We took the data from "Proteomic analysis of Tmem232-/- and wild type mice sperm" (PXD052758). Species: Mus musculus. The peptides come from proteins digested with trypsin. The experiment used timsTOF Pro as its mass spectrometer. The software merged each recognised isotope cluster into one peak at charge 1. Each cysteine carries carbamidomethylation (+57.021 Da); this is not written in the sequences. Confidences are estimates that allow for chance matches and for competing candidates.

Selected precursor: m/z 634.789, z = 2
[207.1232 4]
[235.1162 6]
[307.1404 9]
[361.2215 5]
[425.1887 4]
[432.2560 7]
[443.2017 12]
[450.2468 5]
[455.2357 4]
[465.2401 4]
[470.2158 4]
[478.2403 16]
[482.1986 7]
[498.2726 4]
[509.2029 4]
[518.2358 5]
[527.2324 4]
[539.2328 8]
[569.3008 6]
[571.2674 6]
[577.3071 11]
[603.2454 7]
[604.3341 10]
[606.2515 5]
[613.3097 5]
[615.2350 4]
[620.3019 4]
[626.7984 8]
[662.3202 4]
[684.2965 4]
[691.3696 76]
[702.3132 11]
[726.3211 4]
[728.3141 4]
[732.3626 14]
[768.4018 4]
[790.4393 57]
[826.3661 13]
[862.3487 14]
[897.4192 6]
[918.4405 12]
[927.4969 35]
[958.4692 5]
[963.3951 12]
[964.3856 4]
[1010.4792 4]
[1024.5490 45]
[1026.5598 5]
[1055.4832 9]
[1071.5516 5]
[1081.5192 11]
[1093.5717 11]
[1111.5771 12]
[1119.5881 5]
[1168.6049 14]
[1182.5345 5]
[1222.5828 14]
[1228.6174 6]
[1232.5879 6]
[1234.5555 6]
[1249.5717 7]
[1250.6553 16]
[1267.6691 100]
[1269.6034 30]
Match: FSHAVAFSDCK - very likely
Theoretical neutral mass: 1267.5656 Da
Intensity explained: 7%
Species: Mus musculus
Precursor neutral mass: 1267.563 Da
Peaks accounted for: y2 307.14, y4 509.20, y7 826.37, y8 897.42, b4 443.20, b6 613.31, b4-H2O 425.19